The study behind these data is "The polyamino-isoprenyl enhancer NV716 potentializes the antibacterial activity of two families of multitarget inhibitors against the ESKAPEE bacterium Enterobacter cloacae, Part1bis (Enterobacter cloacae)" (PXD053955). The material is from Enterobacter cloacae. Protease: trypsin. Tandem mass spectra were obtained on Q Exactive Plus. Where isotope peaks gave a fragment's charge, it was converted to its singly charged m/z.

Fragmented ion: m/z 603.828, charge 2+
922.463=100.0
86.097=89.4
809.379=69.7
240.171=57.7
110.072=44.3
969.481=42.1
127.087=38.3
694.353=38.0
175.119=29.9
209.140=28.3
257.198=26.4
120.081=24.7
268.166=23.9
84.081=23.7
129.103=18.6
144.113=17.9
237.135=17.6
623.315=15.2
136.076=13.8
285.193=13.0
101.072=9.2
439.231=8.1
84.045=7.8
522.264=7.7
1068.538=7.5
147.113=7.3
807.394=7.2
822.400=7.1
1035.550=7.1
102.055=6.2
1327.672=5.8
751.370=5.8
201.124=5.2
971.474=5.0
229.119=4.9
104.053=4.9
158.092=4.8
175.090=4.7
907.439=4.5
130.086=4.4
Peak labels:
175.119	y1
522.264	y4
623.315	y5
694.353	y6
809.379	y7
922.463	y8
1035.550	y9
285.193	b2
158.092	y1-NH3
268.166	b2-NH3
144.113	a1
257.198	a2
201.124	internal-ID-CO
229.119	internal-ID
84.045	imm(E-H2O)
86.097	imm(L/I)
102.055	imm(E)
120.081	imm(F)
Hits: {"K(+43.01)IIDATFAER": "high"}
Elemental formula: C53H87N15O17 | Calculated mass: 1205.6404 Da | Explained intensity: 57% | Bonds covered: 7 of 9 | Observed mass: 1205.641 Da